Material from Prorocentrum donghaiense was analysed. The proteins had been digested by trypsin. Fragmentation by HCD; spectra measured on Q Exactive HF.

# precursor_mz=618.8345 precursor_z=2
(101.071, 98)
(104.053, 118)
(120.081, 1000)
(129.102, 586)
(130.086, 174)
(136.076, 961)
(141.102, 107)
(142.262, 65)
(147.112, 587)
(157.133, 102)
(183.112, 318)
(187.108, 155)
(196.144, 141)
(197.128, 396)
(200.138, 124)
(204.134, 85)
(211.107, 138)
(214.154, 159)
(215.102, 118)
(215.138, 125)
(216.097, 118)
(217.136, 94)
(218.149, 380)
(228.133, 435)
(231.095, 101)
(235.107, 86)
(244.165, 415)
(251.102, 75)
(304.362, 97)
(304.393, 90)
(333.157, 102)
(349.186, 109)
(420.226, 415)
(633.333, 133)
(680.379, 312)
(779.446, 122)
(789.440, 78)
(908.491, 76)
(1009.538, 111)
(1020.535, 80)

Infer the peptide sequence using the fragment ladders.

With a charge of 2+, the precursor at m/z 618.8345 amounts to 1235.654 Da as a neutral molecule.

y ladder (C-terminus first), start = water + proton (19.018):
y1 147.112: +128.094 = K
y2 218.149: +71.037 = A
y3 349.186: +131.037 = M
y4 420.226: +71.040 = A
y6 680.379: +260.153 = perhaps F + L/I (order unknown)
y7 779.446: +99.067 = V
y8 908.491: +129.045 = E
y9 1009.538: +101.047 = T
Last y -> MH+ (whole peptide): 227.12 = perhaps A + R, or L/I + N, or Q + V (order unknown)

What the steps support is <227.12>TEV<260.153>AMAK; they leave the rest open.

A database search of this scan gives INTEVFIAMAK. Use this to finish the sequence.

IN weighs 227.127, for the gap of 227.12.
FI weighs 260.152, for the gap of 260.153.
Whole peptide: calculated 1235.658 Da, measured 1235.654.

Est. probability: 0.99
Peak annotations: 104.053 (Imm-M) | 120.081 (Imm-F) | 129.102 (y1-H2O) | 130.086 (y1-NH3) | 147.112 (y1) | 200.138 (a2) | 211.107 (b2-NH3) | 216.097 (NT internal) | 218.149 (y2) | 228.133 (b2) | 231.095 (TE internal) | 349.186 (y3) | 420.226 (y4) | 680.379 (y6) | 779.446 (y7) | 908.491 (y8) | 1009.538 (y9)